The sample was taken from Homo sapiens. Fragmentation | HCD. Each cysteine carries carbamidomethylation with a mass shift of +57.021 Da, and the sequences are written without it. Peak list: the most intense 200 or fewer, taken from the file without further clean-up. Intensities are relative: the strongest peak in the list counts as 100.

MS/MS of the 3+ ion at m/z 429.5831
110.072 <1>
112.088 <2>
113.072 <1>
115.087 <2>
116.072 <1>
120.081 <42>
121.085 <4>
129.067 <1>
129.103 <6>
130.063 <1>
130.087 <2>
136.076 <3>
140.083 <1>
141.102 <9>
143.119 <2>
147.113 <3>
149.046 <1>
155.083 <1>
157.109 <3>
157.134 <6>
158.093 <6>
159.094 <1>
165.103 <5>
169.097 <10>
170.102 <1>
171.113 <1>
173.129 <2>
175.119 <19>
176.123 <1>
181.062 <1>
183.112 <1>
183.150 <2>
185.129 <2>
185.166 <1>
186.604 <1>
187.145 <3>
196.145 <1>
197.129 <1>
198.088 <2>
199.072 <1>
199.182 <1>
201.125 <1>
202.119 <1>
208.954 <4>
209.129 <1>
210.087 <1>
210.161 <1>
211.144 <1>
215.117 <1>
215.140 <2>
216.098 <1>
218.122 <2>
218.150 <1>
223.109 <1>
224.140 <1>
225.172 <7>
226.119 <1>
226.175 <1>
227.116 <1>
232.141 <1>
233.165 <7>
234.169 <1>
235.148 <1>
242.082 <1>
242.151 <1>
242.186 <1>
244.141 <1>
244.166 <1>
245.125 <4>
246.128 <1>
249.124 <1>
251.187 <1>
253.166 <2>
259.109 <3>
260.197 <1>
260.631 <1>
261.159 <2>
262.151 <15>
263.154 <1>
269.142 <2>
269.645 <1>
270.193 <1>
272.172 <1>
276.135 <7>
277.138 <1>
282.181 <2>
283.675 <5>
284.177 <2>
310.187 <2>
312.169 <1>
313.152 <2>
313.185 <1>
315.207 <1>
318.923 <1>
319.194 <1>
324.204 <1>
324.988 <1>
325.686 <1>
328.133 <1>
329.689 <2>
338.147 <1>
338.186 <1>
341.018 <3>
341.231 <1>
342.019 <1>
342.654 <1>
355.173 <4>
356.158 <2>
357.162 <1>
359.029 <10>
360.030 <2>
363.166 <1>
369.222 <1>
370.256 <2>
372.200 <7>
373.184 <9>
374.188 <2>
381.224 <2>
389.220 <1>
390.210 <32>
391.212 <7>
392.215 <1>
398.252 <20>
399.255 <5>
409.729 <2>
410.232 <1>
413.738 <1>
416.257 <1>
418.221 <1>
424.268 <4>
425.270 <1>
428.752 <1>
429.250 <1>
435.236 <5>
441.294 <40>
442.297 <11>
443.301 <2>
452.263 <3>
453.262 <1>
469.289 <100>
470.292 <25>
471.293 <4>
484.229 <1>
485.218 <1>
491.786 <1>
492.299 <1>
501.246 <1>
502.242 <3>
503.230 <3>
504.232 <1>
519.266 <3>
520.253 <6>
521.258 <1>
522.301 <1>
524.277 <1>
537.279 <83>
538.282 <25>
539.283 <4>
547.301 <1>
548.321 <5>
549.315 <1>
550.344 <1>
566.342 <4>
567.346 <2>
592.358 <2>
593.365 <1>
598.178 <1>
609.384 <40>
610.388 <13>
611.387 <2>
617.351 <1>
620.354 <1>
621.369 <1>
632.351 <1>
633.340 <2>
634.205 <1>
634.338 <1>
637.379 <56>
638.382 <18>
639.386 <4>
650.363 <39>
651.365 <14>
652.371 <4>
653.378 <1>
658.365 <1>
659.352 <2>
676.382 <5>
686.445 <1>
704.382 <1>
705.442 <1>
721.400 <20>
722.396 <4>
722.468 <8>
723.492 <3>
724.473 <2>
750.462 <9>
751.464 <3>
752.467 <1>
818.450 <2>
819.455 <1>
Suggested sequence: RIAGAPALFQSR
P(correct): 0.99
Modifications: none
Elemental formula: C57H95N19O15
Monoisotopic mass: 1285.7255 Da
Explained intensity: 84%
Cleavages seen: 10 of 11
Source protein: Zinc finger and SCAN domain-containing protein 20 (ZSCAN20, P17040)
Location: 469-480
Neutral mass: 1285.727 Da
Labelled peaks: 112.088 (immonium R-NH3); 120.081 (immonium F); 121.085 (immonium F isotope); 129.067 (internal AG); 141.102 (internal AP-CO); 157.109 (y1-H2O); 157.134 (internal IA-CO); 158.093 (y1-NH3); 169.097 (internal AP); 170.102 (internal AP isotope); 175.119 (y1); 176.123 (y1 isotope); 185.129 (internal IA); 186.604 (y3-H2O(2+)); 198.088 (internal QS-H2O); 216.098 (internal QS); 226.119 (internal GAP); 233.165 (internal LF-CO); 234.169 (internal LF-CO isotope); 235.148 (b5(2+)); 242.151 (internal IAG); 244.141 (y2-H2O); 245.125 (y2-NH3); 246.128 (y2-NH3 isotope); 253.166 (b2-NH3); 260.631 (y4-NH3(2+)); 261.159 (internal LF); 262.151 (y2); 263.154 (y2 isotope); 269.142 (y4(2+)); 269.645 (y4(2+) isotope); 270.193 (b2); 276.135 (internal FQ); 277.138 (internal FQ isotope); 282.181 (internal PAL); 283.675 (b6(2+)); 284.177 (b6(2+) isotope); 310.187 (b7-H2O(2+)); 319.194 (b7(2+)); 324.204 (b3-NH3); 325.686 (y5(2+)); 341.231 (b3); 363.166 (internal FQS); 370.256 (a4); 372.200 (y3-H2O); 373.184 (y3-NH3); 374.188 (y3-NH3 isotope); 381.224 (b4-NH3); 389.220 (internal LFQ); 390.210 (y3); 391.212 (y3 isotope); 392.215 (y3 2nd isotope); 398.252 (b4); 399.255 (b4 isotope); 409.729 (y7(2+)); 410.232 (y7(2+) isotope); 429.250 (internal PALF); 441.294 (a5); 442.297 (a5 isotope); 443.301 (a5 2nd isotope); 452.263 (b5-NH3); 453.262 (b5-NH3 isotope); 469.289 (b5); 470.292 (b5 isotope); 471.293 (b5 2nd isotope); 519.266 (y4-H2O); 520.253 (y4-NH3); 521.258 (y4-NH3 isotope); 537.279 (y4); 538.282 (y4 isotope); 539.283 (y4 2nd isotope); 549.315 (b6-NH3); 566.342 (b6); 567.346 (b6 isotope); 609.384 (a7); 610.388 (a7 isotope); 611.387 (a7 2nd isotope); 620.354 (b7-NH3); 632.351 (y5-H2O); 633.340 (y5-NH3); 637.379 (b7); 638.382 (b7 isotope); 639.386 (b7 2nd isotope); 650.363 (y5); 651.365 (y5 isotope); 652.371 (y5 2nd isotope); 653.378 (y5 3rd isotope); 721.400 (y6); 722.468 (a8); 750.462 (b8); 751.464 (b8 isotope); 752.467 (b8 2nd isotope); 818.450 (y7); 819.455 (y7 isotope)